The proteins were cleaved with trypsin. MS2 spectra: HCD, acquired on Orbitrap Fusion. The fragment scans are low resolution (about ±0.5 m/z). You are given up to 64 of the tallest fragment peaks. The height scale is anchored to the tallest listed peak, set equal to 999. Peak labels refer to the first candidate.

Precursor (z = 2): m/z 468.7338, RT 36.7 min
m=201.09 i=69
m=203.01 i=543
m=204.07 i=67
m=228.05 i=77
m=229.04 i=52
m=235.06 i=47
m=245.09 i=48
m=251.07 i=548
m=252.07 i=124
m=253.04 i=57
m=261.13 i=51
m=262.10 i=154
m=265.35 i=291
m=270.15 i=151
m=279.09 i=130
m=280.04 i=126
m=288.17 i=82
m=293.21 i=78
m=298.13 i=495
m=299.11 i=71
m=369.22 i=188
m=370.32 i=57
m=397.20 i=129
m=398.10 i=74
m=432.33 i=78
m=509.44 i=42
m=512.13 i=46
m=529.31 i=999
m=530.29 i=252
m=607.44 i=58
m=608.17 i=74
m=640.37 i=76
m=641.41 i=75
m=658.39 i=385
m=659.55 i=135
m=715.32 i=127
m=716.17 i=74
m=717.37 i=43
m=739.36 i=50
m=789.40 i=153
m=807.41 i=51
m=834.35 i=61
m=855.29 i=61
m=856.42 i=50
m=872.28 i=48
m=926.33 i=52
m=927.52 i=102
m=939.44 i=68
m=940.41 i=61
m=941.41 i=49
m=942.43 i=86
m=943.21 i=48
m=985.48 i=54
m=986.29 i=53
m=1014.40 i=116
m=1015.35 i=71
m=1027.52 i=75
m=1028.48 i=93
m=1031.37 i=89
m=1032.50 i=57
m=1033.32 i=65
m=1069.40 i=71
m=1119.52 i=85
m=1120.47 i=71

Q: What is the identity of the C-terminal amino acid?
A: That is arginine (R).

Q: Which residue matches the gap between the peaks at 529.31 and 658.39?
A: The residue mass of glutamate (E) is 129.04, which matches the gap of 129.08.

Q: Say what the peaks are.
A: 262.10 [y2], 432.33 [y4], 529.31 [y5], 265.35 [y5++], 658.39 [y6], 789.40 [y7], 279.09 [b2], 245.09 [y2-NH3], 640.37 [y6-H2O], 261.13 [b2-H2O], 251.07 [a2], 530.29 [y5 iso1], 659.55 [y6 iso1]

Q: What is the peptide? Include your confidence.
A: FMEPAVSR [99%]

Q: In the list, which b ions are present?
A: b2.

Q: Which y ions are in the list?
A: y2, y4, y5, y6 and y7.

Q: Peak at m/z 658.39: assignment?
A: The signal at m/z 658.39 corresponds to y6, namely the last 6 residues (EPAVSR), charge 1+.